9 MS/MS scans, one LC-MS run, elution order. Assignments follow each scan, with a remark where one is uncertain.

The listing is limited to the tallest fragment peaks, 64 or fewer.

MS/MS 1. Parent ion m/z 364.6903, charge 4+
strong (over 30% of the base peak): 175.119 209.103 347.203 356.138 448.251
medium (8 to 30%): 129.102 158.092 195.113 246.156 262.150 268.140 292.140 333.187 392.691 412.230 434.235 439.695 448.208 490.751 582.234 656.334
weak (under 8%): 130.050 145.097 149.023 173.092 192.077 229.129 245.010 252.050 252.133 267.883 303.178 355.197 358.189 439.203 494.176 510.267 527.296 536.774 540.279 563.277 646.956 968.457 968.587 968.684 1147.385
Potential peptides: {"AHM[+15.9949]PEKGQITTAR": 0.99}
Elemental formula: C60H102N20O20S | Precursor mass error: +1.4 ppm | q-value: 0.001
Fragment annotation: 175.119 = y1 +R; 246.156 = y2 +A; 347.203 = y3 +T; 448.251 = y4 +T; 209.103 = b2 +AH; 356.138 = b3 +M[+15.9949]; 582.234 = b5 +PE; 448.208 = b8++ +KGQ; 158.092 = y1-NH3; 229.129 = y2-NH3; 292.140 = b3-CH4SO; 439.203 = b8-H2O++; 439.695 = b8-NH3++; 145.097 = internal TA-CO; 173.092 = internal TA; 355.197 = internal PEK; 540.279 = internal PEKGQ

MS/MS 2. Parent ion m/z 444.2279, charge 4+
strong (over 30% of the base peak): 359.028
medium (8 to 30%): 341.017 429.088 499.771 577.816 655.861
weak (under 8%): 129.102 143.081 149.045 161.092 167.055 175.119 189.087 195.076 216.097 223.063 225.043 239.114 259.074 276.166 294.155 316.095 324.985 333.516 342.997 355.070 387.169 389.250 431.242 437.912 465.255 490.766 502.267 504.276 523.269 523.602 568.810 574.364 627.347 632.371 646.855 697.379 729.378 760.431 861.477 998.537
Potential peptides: {"TSQM[+15.9949]GVGVHTQKDLTR": 0.99}
Elemental formula: C72H124N24O26S | Precursor mass error: -0.8 ppm | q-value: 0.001
Fragment annotation: 175.119 = y1 +R; 276.166 = y2 +T; 389.250 = y3 +L; 504.276 = y4 +D; 632.371 = y5 +K; 760.431 = y6 +Q; 861.477 = y7 +T; 431.242 = y7++; 998.537 = y8 +H; 499.771 = y8++; 333.516 = y8+++; 577.816 = y10++ +GV; 627.347 = y11++ +V; 655.861 = y12++ +G; 729.378 = y13++ +M[+15.9949]; 189.087 = b2 +TS; 490.766 = y8-H2O++; 568.810 = y10-H2O++; 646.855 = y12-H2O++; 697.379 = y13-CH4SO++; 161.092 = a2; 294.155 = internal GVH

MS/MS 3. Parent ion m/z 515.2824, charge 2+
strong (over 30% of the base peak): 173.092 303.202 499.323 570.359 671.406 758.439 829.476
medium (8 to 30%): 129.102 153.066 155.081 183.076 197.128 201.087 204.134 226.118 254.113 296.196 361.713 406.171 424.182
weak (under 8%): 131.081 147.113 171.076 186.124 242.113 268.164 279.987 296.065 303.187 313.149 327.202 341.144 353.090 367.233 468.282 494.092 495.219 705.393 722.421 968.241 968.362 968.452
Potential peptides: {"EAASTAPVVGK": 0.99}
Elemental formula: C44H76N12O16 | Precursor mass error: +0.0 ppm | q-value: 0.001
Fragment annotation: 147.113 = y1 +K; 204.134 = y2 +G; 303.202 = y3 +V; 499.323 = y5 +PV; 570.359 = y6 +A; 671.406 = y7 +T; 758.439 = y8 +S; 829.476 = y9 +A; 201.087 = b2 +EA; 129.102 = y1-H2O; 186.124 = y2-H2O; 327.202 = y7-H2O++; 183.076 = b2-H2O; 254.113 = b3-H2O; 341.144 = b4-H2O; 173.092 = a2; 197.128 = internal PV; 268.164 = internal APV; 296.196 = internal PVV; 367.233 = internal APVV

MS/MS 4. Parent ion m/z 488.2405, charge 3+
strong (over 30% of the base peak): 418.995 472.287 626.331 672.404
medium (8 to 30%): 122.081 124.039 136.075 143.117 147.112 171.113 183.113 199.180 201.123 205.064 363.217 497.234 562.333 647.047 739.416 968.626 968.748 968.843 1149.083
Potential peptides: {"GM[+15.9949]EVQYIGM[+15.9949]FKK": 0.90}
Elemental formula: C65H103N15O19S2 | Precursor mass error: +0.0 ppm | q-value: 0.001
Fragment annotation: 147.112 = y1 +K; 626.331 = y5; 739.416 = y6 +I; 205.064 = b2 +GM[+15.9949]; 562.333 = y5-CH4SO; 497.234 = b5-CH4SO; 136.075 = imm. Y

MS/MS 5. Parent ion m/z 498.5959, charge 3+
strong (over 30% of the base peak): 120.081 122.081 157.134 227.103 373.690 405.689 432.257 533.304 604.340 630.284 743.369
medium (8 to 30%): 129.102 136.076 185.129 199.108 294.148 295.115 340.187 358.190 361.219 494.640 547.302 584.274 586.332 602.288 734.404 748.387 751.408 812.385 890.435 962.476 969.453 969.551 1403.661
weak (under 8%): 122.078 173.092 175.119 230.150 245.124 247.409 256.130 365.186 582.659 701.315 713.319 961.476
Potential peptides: {"SQREEIFATAVSR": 0.99}
Elemental formula: C63H104N20O22 | Precursor mass error: +1.6 ppm | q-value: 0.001
Fragment annotation: 175.119 = y1 +R; 361.219 = y3 +VS; 432.257 = y4 +A; 533.304 = y5 +T; 604.340 = y6 +A; 751.408 = y7 +F; 630.284 = b5; 743.369 = b6 +I; 890.435 = b7 +F; 961.476 = b8 +A; 245.124 = y2-NH3; 586.332 = y6-H2O; 602.288 = a5; 173.092 = internal AT; 120.081 = imm. F; 962.476 = b8 13C

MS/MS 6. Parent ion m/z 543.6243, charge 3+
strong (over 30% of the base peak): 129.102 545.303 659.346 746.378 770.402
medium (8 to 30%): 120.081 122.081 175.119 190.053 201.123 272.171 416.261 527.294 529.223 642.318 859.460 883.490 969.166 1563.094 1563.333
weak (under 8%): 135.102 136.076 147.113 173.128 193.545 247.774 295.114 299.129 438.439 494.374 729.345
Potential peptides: {"KIGQDLDLSNEQLR": 0.90}
Elemental formula: C68H117N21O25 | Precursor mass error: -1.2 ppm | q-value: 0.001
Fragment annotation: 175.119 = y1 +R; 416.261 = y3 +QL; 545.303 = y4 +E; 659.346 = y5 +N; 746.378 = y6 +S; 859.460 = y7 +L; 770.402 = b7; 883.490 = b8 +L; 527.294 = y4-H2O; 642.318 = y5-NH3; 729.345 = y6-NH3; 173.128 = internal LS-CO; 201.123 = internal LS

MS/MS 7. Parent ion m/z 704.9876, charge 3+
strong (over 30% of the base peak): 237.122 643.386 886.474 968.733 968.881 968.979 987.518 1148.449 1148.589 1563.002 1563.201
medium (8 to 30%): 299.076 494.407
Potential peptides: {"TYNEDM[+15.9949]ENITNENQLLR": 0.60}
Fragment annotation: 643.386 = y5; 886.474 = y7 +NE; 987.518 = y8 +T; 237.122 = a2

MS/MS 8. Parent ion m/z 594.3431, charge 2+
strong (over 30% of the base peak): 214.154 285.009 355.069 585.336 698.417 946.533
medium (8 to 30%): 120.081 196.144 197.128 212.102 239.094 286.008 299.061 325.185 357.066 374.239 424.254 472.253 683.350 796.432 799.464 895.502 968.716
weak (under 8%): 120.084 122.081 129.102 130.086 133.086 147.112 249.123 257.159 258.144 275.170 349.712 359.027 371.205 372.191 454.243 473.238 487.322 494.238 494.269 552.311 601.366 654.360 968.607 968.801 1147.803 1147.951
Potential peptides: {"QIFTPNLVQK": 0.99}
Elemental formula: C55H90N14O15 | Precursor mass error: +0.5 ppm | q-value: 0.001
Fragment annotation: 147.112 = y1 +K; 275.170 = y2 +Q; 374.239 = y3 +V; 487.322 = y4 +L; 601.366 = y5 +N; 698.417 = y6 +P; 349.712 = y6++; 799.464 = y7 +T; 946.533 = y8 +F; 129.102 = y1-H2O; 130.086 = y1-NH3; 257.159 = y2-H2O; 258.144 = y2-NH3; 371.205 = b3-H2O; 372.191 = b3-NH3; 472.253 = b4-H2O; 473.238 = b4-NH3; 683.350 = b6-H2O; 796.432 = b7-H2O; 895.502 = b8-H2O; 214.154 = a2; 585.336 = parent-H2O++; 212.102 = internal PN; 249.123 = internal FT; 325.185 = internal PNL; 424.254 = internal PNLV; 552.311 = internal PNLVQ; 120.081 = imm. F

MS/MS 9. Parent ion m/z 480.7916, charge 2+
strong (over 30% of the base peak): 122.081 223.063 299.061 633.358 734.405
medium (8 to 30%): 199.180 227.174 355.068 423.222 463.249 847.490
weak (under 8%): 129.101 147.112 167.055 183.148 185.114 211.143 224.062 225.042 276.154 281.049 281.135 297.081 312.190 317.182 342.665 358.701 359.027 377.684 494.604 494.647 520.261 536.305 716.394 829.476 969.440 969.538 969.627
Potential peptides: {"ILTPLFEK": 0.99}
Elemental formula: C47H77N9O12 | Precursor mass error: -0.5 ppm | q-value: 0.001
Fragment annotation: 147.112 = y1 +K; 276.154 = y2 +E; 423.222 = y3 +F; 536.305 = y4 +L; 633.358 = y5 +P; 317.182 = y5++; 734.405 = y6 +T; 847.490 = y7 +L; 227.174 = b2 +IL; 129.101 = y1-H2O; 716.394 = y6-H2O; 358.701 = y6-H2O++; 829.476 = y7-H2O; 199.180 = a2; 312.190 = internal LTP

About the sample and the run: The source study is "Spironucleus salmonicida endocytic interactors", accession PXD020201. The analysed material came from Spironucleus salmonicida. The study looks at the endocytic system of Giardia lamblia and related metamonads, including clathrin heavy chain (CHC) and light chain across lineages. For Spironucleus salmonicida, HA-tagged CHC interactors were identified by native (non-cross-linked) co-immunoprecipitation, with co-IPs from non-transgenic wild-type parasites as controls. Native anti-HA co-immunoprecipitation from wild-type and HA-CHC transgenic S. salmonicida trophozoites without cross-linking; SDS-PAGE, Instant blue staining, in-gel trypsin digestion; label-free LC-MS/MS on Orbitrap Fusion Lumos; Scaffold spectral-count filtering. Recorded for this sample: extract: native anti-HA co-immunoprecipitation eluate. Protease used: trypsin. Acquisition instrument: Orbitrap Fusion Lumos.